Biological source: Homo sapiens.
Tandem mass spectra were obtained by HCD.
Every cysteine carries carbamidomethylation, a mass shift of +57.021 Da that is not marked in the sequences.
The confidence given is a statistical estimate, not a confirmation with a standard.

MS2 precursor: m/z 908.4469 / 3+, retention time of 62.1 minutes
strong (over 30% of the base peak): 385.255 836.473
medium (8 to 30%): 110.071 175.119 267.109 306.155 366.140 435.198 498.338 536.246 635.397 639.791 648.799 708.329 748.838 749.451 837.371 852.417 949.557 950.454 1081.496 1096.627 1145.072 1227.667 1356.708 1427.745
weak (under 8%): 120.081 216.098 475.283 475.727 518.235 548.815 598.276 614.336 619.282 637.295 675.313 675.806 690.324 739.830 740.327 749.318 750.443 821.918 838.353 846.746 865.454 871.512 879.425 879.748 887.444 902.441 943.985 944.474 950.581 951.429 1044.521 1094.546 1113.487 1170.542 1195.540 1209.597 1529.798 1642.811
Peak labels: {"y1 +R": 175.119, "y3 +PL": 385.255, "y4 +I": 498.338, "y5 +H": 635.397, "y7 +SN": 836.473, "y8 +L": 949.557, "y8(2+)": 475.283, "y9 +F": 1096.627, "y9(2+)": 548.815, "y10 +M": 1227.667, "y10(2+)": 614.336, "y11 +E": 1356.708, "y12 +A": 1427.745, "y14(2+) +NT": 821.918, "y15(2+) +M": 887.444, "y16(2+) +L": 943.985, "y19(2+) +TAE": 1094.546, "y20(2+) +T": 1145.072, "y21(2+) +E": 1209.597, "y22(3+) +H": 852.417, "b3 +PAH": 306.155, "b4 +E": 435.198, "b5 +T": 536.246, "b6 +T": 637.295, "b7 +A": 708.329, "b8 +E": 837.371, "b9 +L": 950.454, "b9(2+)": 475.727, "b10 +M": 1081.496, "b11 +N": 1195.540, "b11(2+)": 598.276, "b12(2+) +T": 648.799, "b14(2+) +AE": 748.838, "b5-H2O": 518.235, "b6-H2O": 619.282, "b7-H2O": 690.324, "b12-H2O(2+)": 639.791, "b13-H2O(2+)": 675.313, "b13-NH3(2+)": 675.806, "b14-H2O(2+)": 739.830, "b14-NH3(2+)": 740.327, "precursor-H2O(3+)": 902.441, "int(NT)": 216.098, "int(HE)": 267.109, "H immonium": 110.071, "F immonium": 120.081}
Putative IDs:
  PAHETTAELMNTAEMFLSNHIPLR (very high)
Precursor mass error: -0.7 ppm | Matched intensity: 84% | Protein match: UDP-glucose:glycoprotein glucosyltransferase 1 (UGGT1, Q9NYU2) | Protein positions: 505-528 | Species: Homo sapiens | Order not fixed by the main ion series: P1-A2, S18-N19, P22-L23